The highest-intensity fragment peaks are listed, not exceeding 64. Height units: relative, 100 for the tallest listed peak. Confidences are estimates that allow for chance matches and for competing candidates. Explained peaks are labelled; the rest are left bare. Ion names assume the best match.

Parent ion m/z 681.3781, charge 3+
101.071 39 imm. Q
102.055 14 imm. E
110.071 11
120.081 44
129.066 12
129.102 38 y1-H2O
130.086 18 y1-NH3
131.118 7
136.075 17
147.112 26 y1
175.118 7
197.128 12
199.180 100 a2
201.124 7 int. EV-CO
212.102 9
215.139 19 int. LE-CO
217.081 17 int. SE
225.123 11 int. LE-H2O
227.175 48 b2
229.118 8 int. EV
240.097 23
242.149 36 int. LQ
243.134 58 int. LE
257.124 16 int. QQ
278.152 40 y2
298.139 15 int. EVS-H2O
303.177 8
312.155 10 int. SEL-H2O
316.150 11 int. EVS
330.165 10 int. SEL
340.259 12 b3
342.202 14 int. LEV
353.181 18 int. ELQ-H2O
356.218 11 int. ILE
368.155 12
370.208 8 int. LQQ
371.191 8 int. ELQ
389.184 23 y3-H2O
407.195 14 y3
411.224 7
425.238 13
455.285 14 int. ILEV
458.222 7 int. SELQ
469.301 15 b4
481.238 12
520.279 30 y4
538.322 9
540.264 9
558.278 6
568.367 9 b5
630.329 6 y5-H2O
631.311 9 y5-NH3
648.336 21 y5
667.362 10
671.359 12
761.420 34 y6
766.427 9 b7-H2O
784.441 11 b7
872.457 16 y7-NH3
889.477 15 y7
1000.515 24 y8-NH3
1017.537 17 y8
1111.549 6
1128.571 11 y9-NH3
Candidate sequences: {"LILEVSELQQQLQLEMK": "firm, 99%"}
Mods: none
Precursor mass error: -0.2 ppm
Share of listed intensity explained: 79%
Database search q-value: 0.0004
Protein: Cingulin-like protein 1 (Cgnl1, Q6AW69)
Order not fixed by the main ion series: S6-E7, L8-Q9

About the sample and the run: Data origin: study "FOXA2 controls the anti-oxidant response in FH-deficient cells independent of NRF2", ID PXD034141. The sample comes from Mus musculus. Sample details: strain: Fh1fl/fl cell line; material: cells; genotype: wild type (Fh1 floxed); time: 48 hours culture; extract: RIME immunoprecipitation, on-bead tryptic digest. The proteins had been digested by trypsin. These are HCD spectra acquired on Q Exactive HF.